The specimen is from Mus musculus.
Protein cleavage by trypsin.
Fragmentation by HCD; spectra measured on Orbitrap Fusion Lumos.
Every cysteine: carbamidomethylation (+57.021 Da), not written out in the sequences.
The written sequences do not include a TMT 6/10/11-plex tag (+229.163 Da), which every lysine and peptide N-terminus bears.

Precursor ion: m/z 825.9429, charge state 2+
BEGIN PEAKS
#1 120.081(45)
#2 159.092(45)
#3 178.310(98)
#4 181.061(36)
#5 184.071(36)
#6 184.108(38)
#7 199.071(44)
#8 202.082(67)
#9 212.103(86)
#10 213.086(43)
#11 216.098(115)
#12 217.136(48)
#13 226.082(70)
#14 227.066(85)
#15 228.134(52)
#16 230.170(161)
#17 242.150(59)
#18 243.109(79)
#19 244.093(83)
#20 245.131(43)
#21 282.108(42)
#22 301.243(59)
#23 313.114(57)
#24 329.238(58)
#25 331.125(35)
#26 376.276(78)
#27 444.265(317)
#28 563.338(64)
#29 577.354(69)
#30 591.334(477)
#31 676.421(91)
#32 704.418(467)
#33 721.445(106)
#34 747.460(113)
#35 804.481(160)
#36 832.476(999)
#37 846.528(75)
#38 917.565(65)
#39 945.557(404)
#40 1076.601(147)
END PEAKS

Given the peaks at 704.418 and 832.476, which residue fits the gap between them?
The spacing of 128.058 matches glutamine (Q), whose residue mass is 128.059.

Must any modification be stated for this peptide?
None.

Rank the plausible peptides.
- VDFLQLMINSQN (prob. 98%)

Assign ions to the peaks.
120.08: F immonium | 184.07: internal NS-H2O | 202.08: internal NS | 216.10: internal SQ | 217.14: internal LM-CO | 228.13: internal IN | 230.17: tag ion | 242.15: internal LQ | 243.11: y2-H2O | 244.09: y2-NH3 | 245.13: internal LM | 301.24: a1 | 329.24: b1 | 331.13: y3-NH3 | 444.27: b2 | 563.34: a3 | 591.33: b3 | 676.42: a4 | 704.42: b4 | 804.48: a5 | 832.48: b5 | 917.57: a6 | 945.56: b6 | 1076.60: b7

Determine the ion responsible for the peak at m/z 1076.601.
m/z 1076.601 is b7: the first 7 residues (VDFLQLM), charge 1+.

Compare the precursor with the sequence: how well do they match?
Using the theoretical m/z of 825.9398, one obtains an error of +3.8 ppm.

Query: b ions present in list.
b1, b2, b3, b4, b5, b6 and b7.

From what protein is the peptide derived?
Cytochrome P450 3A13 (Cyp3a13, Q64464), residues 269 to 280.